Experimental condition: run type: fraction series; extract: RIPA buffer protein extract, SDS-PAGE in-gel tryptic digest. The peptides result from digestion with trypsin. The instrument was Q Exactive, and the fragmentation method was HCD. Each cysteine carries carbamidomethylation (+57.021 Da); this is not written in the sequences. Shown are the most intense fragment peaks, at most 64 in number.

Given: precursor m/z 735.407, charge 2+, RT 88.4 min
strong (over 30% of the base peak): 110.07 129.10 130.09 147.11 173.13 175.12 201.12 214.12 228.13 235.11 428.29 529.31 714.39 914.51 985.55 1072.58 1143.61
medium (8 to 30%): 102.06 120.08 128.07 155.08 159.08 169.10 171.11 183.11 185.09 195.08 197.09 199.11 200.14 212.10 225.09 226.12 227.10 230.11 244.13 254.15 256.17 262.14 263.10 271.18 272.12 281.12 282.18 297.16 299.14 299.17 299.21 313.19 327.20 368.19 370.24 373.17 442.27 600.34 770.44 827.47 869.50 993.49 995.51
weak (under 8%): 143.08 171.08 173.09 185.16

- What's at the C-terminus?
  Arginine, written R.

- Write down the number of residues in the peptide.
  16 residues.

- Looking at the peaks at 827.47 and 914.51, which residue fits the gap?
  The separation is 87.04, consistent with serine (S) at residue mass 87.03.

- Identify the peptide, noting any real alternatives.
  {"GGLVASASLNAPASVR": "almost certain, 99%"}

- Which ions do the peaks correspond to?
    175.12 y1
  200.14 a3
  212.10 internal ASA-H2O
  228.13 b3
  230.11 internal ASA
  299.17 internal LNA
  299.21 a4
  327.20 b4
  529.31 y5
  600.34 y6
  714.39 y7
  827.47 y8
  914.51 y9
  985.55 y10
  1072.58 y11
  1143.61 y12